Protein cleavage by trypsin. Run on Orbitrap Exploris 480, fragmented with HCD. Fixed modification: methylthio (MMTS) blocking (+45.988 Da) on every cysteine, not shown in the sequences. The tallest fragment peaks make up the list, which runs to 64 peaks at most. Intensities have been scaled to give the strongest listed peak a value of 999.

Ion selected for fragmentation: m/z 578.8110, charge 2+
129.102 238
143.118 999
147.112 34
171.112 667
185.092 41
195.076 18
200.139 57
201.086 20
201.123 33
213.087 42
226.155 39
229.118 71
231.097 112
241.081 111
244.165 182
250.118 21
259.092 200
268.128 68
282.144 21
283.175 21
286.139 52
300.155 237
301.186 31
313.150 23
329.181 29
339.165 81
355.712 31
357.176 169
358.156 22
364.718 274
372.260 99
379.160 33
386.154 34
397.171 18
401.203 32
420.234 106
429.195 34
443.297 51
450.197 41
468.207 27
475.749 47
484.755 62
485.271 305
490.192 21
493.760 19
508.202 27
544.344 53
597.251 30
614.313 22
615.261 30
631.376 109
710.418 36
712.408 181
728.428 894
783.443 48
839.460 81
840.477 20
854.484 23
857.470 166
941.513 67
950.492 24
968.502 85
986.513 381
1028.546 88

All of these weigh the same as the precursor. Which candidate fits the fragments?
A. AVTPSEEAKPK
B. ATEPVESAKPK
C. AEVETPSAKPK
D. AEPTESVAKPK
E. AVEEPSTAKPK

Selected: E, AVEEPSTAKPK. Matching the b and y ions to the spectrum gives 7 for A, 4 for B, 10 for C, 6 for D and 14 for E.

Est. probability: 99%
Labelled peaks: y1 147.112, y2 244.165, y3 372.260, y4 443.297, y5 544.344, y6 631.376, y7 728.428, y7^2 364.718, y8 857.470, y9 986.513, y9^2 493.760, b2 171.112, b3 300.155, b4 429.195, y1-H2O 129.102, y2-H2O 226.155, y7-H2O 710.418, y7-H2O^2 355.712, y8-H2O 839.460, y8-H2O^2 420.234, y9-H2O 968.502, y9-H2O^2 484.755, b3-H2O 282.144, a2 143.118, a4 401.203, internal PS 185.092, internal AK 200.139, internal VE-CO 201.123, internal VE 229.118, internal EE-CO 231.097, internal EE-H2O 241.081, internal EE 259.092, internal PST-H2O 268.128, internal TAK-H2O 283.175, internal PST 286.139, internal TAK 301.186, internal PSTA 357.176, internal PSTAK 485.271